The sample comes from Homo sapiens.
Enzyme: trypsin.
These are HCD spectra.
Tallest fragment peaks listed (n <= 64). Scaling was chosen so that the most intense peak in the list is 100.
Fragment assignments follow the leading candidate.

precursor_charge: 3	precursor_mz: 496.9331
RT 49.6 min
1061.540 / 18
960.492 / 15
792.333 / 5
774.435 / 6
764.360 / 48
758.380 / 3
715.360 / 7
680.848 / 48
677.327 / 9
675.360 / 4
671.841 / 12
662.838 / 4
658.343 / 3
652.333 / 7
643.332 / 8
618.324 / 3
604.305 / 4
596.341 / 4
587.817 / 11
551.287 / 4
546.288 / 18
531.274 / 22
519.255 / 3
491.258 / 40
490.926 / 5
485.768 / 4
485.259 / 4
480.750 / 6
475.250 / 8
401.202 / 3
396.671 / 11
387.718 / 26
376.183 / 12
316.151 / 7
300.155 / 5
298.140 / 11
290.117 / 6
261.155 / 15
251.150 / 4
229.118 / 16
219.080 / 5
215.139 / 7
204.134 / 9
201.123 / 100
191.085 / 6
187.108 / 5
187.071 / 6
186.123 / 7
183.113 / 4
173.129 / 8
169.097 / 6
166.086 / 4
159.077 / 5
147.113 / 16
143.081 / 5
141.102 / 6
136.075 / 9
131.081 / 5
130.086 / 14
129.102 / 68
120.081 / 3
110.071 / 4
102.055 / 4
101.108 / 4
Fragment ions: 147.113 (y1 +K), 204.134 (y2 +G), 519.255 (y5 +MPS), 675.360 (y6 +R), 774.435 (y7 +V), 387.718 (y7++), 960.492 (y9 +GE), 480.750 (y9++), 1061.540 (y10 +T), 531.274 (y10++), 587.817 (y11++ +I), 652.333 (y12++ +E), 680.848 (y13++ +G), 186.123 (b2 +KG), 715.360 (b7), 485.768 (b9++ +VR), 551.287 (b10++ +M), 643.332 (b12++ +PS), 671.841 (b13++ +G), 129.102 (y1-H2O), 130.086 (y1-NH3), 187.108 (y2-NH3), 169.097 (b2-NH3), 298.140 (b3-NH3), 662.838 (b13-H2O++), 101.108 (a1), 490.926 (prec-H2O+++), 491.258 (prec-NH3+++), 131.081 (internal TG-CO), 159.077 (internal TG), 187.071 (internal GE), 201.123 (internal EV-CO), 215.139 (internal IT), 229.118 (internal EV), 300.155 (internal GEI), 401.202 (internal GEIT), 102.055 (imm E)
Hits: {"KGEITGEVRMPSGK": 0.65, "KGELTGEVRMPSGK": 0.30}